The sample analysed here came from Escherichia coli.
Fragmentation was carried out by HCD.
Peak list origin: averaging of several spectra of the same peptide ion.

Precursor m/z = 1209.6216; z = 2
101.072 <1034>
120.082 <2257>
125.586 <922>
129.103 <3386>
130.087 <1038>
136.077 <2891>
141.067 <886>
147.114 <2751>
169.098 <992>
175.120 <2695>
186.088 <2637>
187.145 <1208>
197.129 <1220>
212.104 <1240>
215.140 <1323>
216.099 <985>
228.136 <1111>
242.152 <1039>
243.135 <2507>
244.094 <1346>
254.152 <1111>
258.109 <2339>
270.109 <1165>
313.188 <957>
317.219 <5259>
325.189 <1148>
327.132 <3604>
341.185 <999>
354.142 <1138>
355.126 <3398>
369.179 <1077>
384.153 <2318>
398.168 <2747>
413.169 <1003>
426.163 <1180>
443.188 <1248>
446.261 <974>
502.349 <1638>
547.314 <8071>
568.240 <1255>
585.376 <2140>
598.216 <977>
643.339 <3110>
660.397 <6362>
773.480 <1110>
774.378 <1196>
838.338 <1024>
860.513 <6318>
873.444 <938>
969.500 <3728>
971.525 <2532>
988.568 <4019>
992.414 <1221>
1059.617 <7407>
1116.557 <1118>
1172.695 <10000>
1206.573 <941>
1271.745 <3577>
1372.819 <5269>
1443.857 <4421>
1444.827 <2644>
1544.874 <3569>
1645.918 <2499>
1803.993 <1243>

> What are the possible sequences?
ANDAAGDGTTTATVLAQAI[+15.9949]ITEGLK (0.99)

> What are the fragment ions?
147.114: y1 +K, 317.219: y3 +GL, 446.261: y4 +E, 547.314: y5 +T, 660.397: y6 +I, 860.513: y8 +AI[+15.9949], 988.568: y9 +Q, 1059.617: y10 +A, 1172.695: y11 +L, 1271.745: y12 +V, 1372.819: y13 +T, 1443.857: y14 +A, 1544.874: y15 +T, 1645.918: y16 +T, 1803.993: y18 +GT, 186.088: b2 +AN, 443.188: b5 +DAA, 129.103: y1-H2O, 130.087: y1-NH3, 971.525: y9-NH3, 354.142: b4-H2O, 355.126: b4-NH3, 426.163: b5-NH3, 598.216: b7-NH3, 187.145: int IT-CO, 197.129: int IT-H2O, 215.140: int IT, 244.094: int AGD, 258.109: int DAA, 313.188: int LAQ, 101.072: imm. Q

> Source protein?
Chaperonin GroEL (groEL, P0A6F5), residues 81 to 105.

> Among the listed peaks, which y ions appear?
y1, y3, y4, y5, y6, y8, y9, y10, y11, y12, y13, y14, y15, y16 and y18.